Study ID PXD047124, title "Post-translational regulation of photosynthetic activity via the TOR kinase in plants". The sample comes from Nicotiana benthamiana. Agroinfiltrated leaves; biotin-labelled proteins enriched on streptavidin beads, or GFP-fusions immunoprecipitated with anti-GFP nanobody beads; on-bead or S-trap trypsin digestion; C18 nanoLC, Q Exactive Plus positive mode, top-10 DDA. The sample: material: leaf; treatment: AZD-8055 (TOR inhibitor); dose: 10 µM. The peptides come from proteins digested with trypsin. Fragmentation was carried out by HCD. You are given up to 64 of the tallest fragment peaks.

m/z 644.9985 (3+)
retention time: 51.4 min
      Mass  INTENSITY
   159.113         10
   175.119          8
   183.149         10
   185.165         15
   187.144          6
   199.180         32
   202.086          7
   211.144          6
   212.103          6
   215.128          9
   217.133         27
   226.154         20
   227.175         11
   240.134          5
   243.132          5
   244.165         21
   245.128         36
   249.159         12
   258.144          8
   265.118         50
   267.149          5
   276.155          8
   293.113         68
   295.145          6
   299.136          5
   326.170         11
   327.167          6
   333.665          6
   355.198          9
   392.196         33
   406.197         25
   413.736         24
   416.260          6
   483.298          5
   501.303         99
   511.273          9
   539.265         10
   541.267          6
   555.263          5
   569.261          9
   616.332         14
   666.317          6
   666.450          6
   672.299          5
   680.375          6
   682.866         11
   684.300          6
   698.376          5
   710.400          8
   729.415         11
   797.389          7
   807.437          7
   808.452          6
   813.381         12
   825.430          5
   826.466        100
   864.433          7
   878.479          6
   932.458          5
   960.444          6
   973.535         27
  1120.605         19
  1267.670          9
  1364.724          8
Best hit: YELYPFFFPLDPKEK
Match probability: 99%
Alternatives: none close
Modifications: none
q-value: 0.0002
Precursor neutral mass: 1931.974 Da
Order not shown by the fragments: Y1-E2, P12-K13, E14-K15
Ions assigned:
  183.149 internal PL-CO
  211.144 internal PL
  217.133 internal PF-CO
  226.154 internal PK
  243.132 internal EL
  245.128 internal PF
  258.144 y2-H2O
  265.118 a2
  267.149 internal FF-CO
  276.155 y2
  293.113 b2
  295.145 internal FF
  326.170 internal PLD
  355.198 internal PKE
  392.196 internal PFF
  406.197 b3
  413.736 y7++
  501.303 y4
  539.265 internal PFFF
  541.267 a4
  555.263 internal YPFF
  569.261 b4
  616.332 y5
  666.317 b5
  682.866 y11++
  729.415 y6
  808.452 y7-H2O
  813.381 b6
  826.466 y7
  932.458 a7
  960.444 b7
  973.535 y8
  1120.605 y9
  1267.670 y10
  1364.724 y11